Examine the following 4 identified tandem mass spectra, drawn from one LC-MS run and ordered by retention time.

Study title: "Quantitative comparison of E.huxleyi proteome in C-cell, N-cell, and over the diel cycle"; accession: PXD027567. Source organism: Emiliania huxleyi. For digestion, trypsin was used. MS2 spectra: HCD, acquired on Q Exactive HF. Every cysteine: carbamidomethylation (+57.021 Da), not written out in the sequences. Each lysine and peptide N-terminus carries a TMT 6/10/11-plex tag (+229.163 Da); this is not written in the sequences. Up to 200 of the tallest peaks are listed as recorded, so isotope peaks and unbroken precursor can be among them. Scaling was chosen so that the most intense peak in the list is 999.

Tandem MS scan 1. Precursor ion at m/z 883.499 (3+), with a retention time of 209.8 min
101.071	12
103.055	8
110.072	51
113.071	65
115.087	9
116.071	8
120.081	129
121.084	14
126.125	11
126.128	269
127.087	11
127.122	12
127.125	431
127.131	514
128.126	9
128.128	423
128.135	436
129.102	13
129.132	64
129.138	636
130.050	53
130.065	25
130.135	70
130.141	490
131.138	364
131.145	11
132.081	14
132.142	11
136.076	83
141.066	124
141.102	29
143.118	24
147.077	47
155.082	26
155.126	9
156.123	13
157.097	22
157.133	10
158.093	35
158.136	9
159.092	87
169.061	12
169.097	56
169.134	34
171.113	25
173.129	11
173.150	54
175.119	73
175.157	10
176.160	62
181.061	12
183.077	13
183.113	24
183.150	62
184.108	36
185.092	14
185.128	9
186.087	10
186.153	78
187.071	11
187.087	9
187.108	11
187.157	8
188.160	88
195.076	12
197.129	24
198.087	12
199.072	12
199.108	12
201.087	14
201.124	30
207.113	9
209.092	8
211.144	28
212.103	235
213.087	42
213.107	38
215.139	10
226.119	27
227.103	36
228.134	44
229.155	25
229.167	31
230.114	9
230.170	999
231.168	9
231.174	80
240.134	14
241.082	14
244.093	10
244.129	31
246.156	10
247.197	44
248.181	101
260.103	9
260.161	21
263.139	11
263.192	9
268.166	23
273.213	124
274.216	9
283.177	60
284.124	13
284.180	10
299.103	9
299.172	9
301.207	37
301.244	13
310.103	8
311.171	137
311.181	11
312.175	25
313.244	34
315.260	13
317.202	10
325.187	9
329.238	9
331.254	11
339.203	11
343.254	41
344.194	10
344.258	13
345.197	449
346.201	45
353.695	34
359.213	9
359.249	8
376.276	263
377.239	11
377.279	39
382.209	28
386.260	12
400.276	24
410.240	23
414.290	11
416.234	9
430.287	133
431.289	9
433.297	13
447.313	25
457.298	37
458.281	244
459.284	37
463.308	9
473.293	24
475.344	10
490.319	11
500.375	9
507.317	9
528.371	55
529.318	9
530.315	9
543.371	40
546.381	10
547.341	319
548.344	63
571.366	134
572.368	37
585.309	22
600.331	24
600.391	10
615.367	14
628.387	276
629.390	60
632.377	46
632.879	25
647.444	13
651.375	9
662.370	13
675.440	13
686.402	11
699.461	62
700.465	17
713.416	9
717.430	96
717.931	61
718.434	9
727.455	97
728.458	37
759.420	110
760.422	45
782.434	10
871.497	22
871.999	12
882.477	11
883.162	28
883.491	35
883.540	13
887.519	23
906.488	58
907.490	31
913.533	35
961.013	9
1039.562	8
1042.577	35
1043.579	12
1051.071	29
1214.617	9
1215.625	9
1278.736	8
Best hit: DLLGVWEGDGIKFPDGNK as its M+1 isotope
Estimated confidence: 0.99
Alternatives: -
Molecular formula: C113[13C]12H194N25[15N]3O34
Peak identities:
* 376.276 = y1
* 490.319 = y2
* 547.341 = y3
* 662.370 = y4
* 759.420 = y5
* 906.488 = y6
* 632.377 = y7++
* 717.430 = y9++
* 961.013 = y13++
* 345.197 = b1
* 458.281 = b2
* 571.366 = b3
* 628.387 = b4
* 727.455 = b5
* 913.533 = b6
* 1042.577 = b7
* 1214.617 = b9
* 871.497 = b12++
* 1051.071 = b15++
* 359.249 = y1-NH3
* 473.293 = y2-NH3
* 530.315 = y3-NH3
* 317.202 = a1
* 430.287 = a2
* 543.371 = a3
* 600.391 = a4
* 699.461 = a5
* 883.162 = precursor+++
* 129.102 = internal GV-CO
* 143.118 = internal LG-CO
* 157.097 = internal GV
* 169.061 = internal EG-H2O
* 171.113 = internal LG
* 185.092 = internal PD-CO
* 187.071 = internal EG
* 213.087 = internal PD
* 528.371 = internal GIK
* 675.440 = internal GIKF
* 120.081 = immonium F
* 159.092 = immonium W
* 230.170 = cleaved tag
* 126.125 = reporter
* 126.128 = reporter
* 127.122 = reporter
* 127.125 = reporter
* 127.131 = reporter
* 128.126 = reporter
* 128.128 = reporter
* 128.135 = reporter
* 129.132 = reporter
* 129.138 = reporter
* 130.135 = reporter
* 130.141 = reporter
* 131.138 = reporter
* 131.145 = reporter
* 121.084 = immonium F isotope
* 132.142 = reporter isotope
* 231.174 = cleaved tag isotope
* 346.201 = b1 isotope
* 377.279 = y1 isotope
* 431.289 = a2 isotope
* 459.284 = b2 isotope
* 548.344 = y3 isotope
* 572.368 = b3 isotope
* 629.390 = b4 isotope
* 632.879 = y7++ isotope
* 700.465 = a5 isotope
* 717.931 = y9++ isotope
* 718.434 = y9++ 2nd isotope
* 728.458 = b5 isotope
* 760.422 = y5 isotope
* 871.999 = b12++ isotope
* 883.491 = precursor+++ isotope
* 907.490 = y6 isotope
* 1043.579 = b7 isotope
* 1215.625 = b9 isotope

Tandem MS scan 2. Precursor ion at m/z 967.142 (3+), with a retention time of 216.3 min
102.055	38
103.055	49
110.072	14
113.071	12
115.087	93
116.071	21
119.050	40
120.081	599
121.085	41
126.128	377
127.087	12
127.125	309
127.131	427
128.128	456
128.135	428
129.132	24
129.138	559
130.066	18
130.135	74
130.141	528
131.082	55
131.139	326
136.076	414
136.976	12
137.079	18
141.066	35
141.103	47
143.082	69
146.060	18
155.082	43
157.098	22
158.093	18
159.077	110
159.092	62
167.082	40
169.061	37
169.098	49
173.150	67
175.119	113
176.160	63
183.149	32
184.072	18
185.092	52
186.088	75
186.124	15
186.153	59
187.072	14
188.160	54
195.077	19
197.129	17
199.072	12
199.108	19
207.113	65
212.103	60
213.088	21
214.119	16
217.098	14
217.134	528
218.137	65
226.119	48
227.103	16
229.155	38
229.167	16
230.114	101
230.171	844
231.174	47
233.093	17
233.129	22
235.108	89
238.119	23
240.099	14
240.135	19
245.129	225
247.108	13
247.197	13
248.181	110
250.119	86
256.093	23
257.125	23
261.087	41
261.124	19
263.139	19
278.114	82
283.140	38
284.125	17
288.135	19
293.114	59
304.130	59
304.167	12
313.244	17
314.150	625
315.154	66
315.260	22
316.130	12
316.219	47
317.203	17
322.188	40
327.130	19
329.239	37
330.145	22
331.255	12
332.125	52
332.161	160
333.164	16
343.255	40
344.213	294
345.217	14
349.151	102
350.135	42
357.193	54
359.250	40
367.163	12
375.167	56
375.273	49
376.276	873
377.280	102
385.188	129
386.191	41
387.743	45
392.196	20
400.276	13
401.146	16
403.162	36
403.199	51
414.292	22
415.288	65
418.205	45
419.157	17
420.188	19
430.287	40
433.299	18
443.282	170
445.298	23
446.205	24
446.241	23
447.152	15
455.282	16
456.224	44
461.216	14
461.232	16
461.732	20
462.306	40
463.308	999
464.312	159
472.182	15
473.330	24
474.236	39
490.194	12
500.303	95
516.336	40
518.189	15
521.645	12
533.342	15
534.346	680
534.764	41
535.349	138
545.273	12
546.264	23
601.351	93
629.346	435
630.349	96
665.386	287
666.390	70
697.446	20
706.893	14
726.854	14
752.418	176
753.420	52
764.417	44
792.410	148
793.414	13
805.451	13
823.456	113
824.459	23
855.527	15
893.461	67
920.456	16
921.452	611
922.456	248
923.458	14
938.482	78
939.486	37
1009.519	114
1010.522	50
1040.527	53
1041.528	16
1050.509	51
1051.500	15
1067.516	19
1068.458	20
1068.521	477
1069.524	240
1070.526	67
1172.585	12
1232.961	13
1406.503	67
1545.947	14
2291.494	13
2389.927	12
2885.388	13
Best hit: NVGEYEFPFSAAANYADASMASK as its M+1 isotope
Estimated confidence: 0.99
Alternatives: -
Molecular formula: C124[13C]8H194N28[15N]2O41S
Peak identities:
* 376.276 = y1
* 463.308 = y2
* 534.346 = y3
* 665.386 = y4
* 752.418 = y5
* 823.456 = y6
* 938.482 = y7
* 1009.519 = y8
* 1172.585 = y9
* 344.213 = b1
* 443.282 = b2
* 500.303 = b3
* 629.346 = b4
* 792.410 = b5
* 921.452 = b6
* 1068.521 = b7
* 359.250 = y1-NH3
* 445.298 = y2-H2O
* 516.336 = y3-H2O
* 805.451 = y6-H2O
* 461.232 = y7-NH3++
* 1050.509 = b7-H2O
* 1051.500 = b7-NH3
* 316.219 = a1
* 415.288 = a2
* 601.351 = a4
* 764.417 = a5
* 893.461 = a6
* 1040.527 = a7
* 115.087 = internal AA-CO
* 131.082 = internal SA-CO
* 141.066 = internal SA-H2O
* 143.082 = internal AA
* 157.098 = internal VG
* 158.093 = internal AN-CO
* 159.077 = internal SA
* 169.061 = internal GE-H2O
* 186.088 = internal AN
* 187.072 = internal GE
* 207.113 = internal FS-CO
* 212.103 = internal SAA-H2O
* 214.119 = internal AAA
* 217.098 = internal FS-H2O
* 217.134 = internal FP-CO
* 230.114 = internal SAA
* 235.108 = internal FS
* 245.129 = internal FP
* 250.119 = internal NY-CO
* 257.125 = internal AAN
* 278.114 = internal NY
* 293.114 = internal EY
* 314.150 = internal PFS-H2O
* 332.125 = internal GEY-H2O
* 332.161 = internal PFS
* 349.151 = internal ANY
* 350.135 = internal GEY
* 392.196 = internal FPF
* 403.199 = internal PFSA
* 420.188 = internal AANY
* 474.236 = internal PFSAA
* 545.273 = internal PFSAAA
* 102.055 = immonium E
* 120.081 = immonium F
* 136.076 = immonium Y
* 230.171 = cleaved tag
* 126.128 = reporter
* 127.125 = reporter
* 127.131 = reporter
* 128.128 = reporter
* 128.135 = reporter
* 129.132 = reporter
* 129.138 = reporter
* 130.135 = reporter
* 130.141 = reporter
* 131.139 = reporter
* 121.085 = immonium F isotope
* 137.079 = immonium Y isotope
* 218.137 = internal FP-CO isotope
* 231.174 = cleaved tag isotope
* 315.154 = internal PFS-H2O isotope
* 333.164 = internal PFS isotope
* 345.217 = b1 isotope
* 377.280 = y1 isotope
* 461.732 = y7-NH3++ isotope
* 464.312 = y2 isotope
* 535.349 = y3 isotope
* 630.349 = b4 isotope
* 666.390 = y4 isotope
* 753.420 = y5 isotope
* 793.414 = b5 isotope
* 824.459 = y6 isotope
* 922.456 = b6 isotope
* 923.458 = b6 2nd isotope
* 939.486 = y7 isotope
* 1010.522 = y8 isotope
* 1041.528 = a7 isotope
* 1069.524 = b7 isotope
* 1070.526 = b7 2nd isotope

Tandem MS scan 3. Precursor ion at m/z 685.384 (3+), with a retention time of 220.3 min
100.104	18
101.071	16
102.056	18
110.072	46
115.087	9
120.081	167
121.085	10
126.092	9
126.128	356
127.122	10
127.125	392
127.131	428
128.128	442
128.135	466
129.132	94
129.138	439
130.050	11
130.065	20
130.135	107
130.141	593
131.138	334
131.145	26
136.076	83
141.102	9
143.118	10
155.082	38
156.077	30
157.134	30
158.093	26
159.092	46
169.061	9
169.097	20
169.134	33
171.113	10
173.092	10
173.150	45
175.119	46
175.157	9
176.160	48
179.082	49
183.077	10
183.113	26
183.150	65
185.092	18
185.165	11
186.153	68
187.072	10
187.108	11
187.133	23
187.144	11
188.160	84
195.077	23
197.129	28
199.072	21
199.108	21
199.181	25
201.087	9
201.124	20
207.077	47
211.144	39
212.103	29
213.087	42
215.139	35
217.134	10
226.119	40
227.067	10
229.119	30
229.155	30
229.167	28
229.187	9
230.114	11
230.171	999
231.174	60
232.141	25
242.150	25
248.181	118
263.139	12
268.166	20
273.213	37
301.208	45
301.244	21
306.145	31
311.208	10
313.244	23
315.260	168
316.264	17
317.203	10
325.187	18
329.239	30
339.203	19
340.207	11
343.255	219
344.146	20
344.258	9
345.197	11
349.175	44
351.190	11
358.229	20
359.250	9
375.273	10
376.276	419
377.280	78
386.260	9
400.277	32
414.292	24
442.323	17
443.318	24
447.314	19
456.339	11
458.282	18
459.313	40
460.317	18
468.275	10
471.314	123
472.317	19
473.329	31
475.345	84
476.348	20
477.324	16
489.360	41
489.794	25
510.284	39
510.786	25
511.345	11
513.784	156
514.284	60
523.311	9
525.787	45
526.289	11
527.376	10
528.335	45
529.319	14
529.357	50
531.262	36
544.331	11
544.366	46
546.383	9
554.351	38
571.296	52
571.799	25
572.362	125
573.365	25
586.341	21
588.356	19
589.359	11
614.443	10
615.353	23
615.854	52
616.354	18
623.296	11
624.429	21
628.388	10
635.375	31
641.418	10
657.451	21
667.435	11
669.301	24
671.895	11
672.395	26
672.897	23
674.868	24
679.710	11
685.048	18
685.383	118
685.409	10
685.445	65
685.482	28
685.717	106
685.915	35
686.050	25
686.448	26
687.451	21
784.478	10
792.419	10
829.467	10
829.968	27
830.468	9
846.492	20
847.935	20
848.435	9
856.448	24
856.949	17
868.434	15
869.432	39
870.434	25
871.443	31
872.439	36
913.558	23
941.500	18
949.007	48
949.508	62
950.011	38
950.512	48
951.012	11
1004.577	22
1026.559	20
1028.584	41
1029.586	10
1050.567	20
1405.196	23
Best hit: IQTIVEDAINACVK with a sodium ion in place of a proton (+21.982 Da); the site is not settled
Estimated confidence: 0.90
Alternatives: -
Peak identities:
* 376.276 = y1
* 475.345 = y2
* 635.375 = y3
* 1004.577 = y7
* 571.296 = y8++
* 792.419 = y12++
* 856.448 = y13++
* 343.255 = b1
* 471.314 = b2
* 572.362 = b3
* 913.558 = b6
* 1050.567 = b7
* 359.250 = y1-NH3
* 345.197 = y4-NH3++
* 847.935 = y13-NH3++
* 554.351 = b3-H2O
* 667.435 = b4-H2O
* 315.260 = a1
* 443.318 = a2
* 544.366 = a3
* 679.710 = precursor-NH3+++
* 685.383 = precursor+++
* 101.071 = immonium Q
* 102.056 = immonium E
* 230.171 = cleaved tag
* 126.128 = reporter
* 127.122 = reporter
* 127.125 = reporter
* 127.131 = reporter
* 128.128 = reporter
* 128.135 = reporter
* 129.132 = reporter
* 129.138 = reporter
* 130.135 = reporter
* 130.141 = reporter
* 131.138 = reporter
* 131.145 = reporter
* 231.174 = cleaved tag isotope
* 316.264 = a1 isotope
* 344.258 = b1 isotope
* 377.280 = y1 isotope
* 472.317 = b2 isotope
* 476.348 = y2 isotope
* 571.799 = y8++ isotope
* 573.365 = b3 isotope
* 848.435 = y13-NH3++ isotope
* 856.949 = y13++ isotope

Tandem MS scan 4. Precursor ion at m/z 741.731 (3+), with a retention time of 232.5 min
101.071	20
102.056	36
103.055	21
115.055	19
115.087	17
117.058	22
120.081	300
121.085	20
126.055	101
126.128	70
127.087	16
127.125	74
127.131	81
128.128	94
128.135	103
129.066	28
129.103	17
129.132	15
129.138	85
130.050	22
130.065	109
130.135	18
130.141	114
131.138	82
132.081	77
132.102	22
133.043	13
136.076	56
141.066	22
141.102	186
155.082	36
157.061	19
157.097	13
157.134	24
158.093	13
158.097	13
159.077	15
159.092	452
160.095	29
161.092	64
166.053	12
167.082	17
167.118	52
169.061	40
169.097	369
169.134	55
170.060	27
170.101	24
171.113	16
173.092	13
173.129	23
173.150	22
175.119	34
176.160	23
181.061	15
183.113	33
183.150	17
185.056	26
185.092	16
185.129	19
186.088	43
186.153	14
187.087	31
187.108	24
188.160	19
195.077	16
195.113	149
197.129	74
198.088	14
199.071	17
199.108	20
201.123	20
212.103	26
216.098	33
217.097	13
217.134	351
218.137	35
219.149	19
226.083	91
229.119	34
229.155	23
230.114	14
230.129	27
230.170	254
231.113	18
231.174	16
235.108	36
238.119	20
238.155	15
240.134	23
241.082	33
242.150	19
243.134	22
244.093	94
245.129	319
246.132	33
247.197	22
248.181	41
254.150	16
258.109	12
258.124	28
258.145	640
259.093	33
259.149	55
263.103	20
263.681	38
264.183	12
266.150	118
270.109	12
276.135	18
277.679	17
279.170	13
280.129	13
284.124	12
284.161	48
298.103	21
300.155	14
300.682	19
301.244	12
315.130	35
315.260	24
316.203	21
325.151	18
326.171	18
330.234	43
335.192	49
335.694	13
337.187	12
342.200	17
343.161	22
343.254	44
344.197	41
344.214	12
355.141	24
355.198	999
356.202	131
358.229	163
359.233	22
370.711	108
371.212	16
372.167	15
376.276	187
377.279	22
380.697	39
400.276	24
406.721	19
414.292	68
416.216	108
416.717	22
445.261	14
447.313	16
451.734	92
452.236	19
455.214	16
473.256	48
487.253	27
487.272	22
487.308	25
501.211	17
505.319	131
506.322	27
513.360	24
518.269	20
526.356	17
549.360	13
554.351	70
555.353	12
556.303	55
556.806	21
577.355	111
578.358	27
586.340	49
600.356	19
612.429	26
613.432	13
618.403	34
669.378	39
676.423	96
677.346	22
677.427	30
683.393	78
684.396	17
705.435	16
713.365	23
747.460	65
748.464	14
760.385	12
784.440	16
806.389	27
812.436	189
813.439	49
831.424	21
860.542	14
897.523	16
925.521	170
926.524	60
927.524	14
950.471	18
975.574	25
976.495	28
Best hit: QPVEEIWANEVPFVPPAA as its M+1 isotope
Estimated confidence: 0.90
Alternatives: -
Molecular formula: C102[13C]4H157N22[15N]O29
Peak identities:
* 161.092 = y2
* 258.145 = y3
* 355.198 = y4
* 358.229 = b1
* 554.351 = b3
* 683.393 = b4
* 812.436 = b5
* 925.521 = b6
* 240.134 = y3-H2O
* 337.187 = y4-H2O
* 330.234 = a1
* 526.356 = a3
* 784.440 = a5
* 897.523 = a6
* 266.150 = internal PPA
* 315.130 = internal ANE
* 325.151 = internal NEV-H2O
* 326.171 = internal PVE
* 343.161 = internal NEV
* 344.197 = internal VPF
* 372.167 = internal WAN
* 455.214 = internal PVEE
* 501.211 = internal WANE
* 101.071 = immonium Q
* 102.056 = immonium E
* 120.081 = immonium F
* 159.092 = immonium W
* 230.170 = cleaved tag
* 126.128 = reporter
* 127.125 = reporter
* 127.131 = reporter
* 128.128 = reporter
* 128.135 = reporter
* 129.132 = reporter
* 129.138 = reporter
* 130.135 = reporter
* 130.141 = reporter
* 131.138 = reporter
* 121.085 = immonium F isotope
* 160.095 = immonium W isotope
* 231.174 = cleaved tag isotope
* 259.149 = y3 isotope
* 356.202 = y4 isotope
* 359.233 = b1 isotope
* 555.353 = b3 isotope
* 684.396 = b4 isotope
* 813.439 = b5 isotope
* 926.524 = b6 isotope
* 927.524 = b6 2nd isotope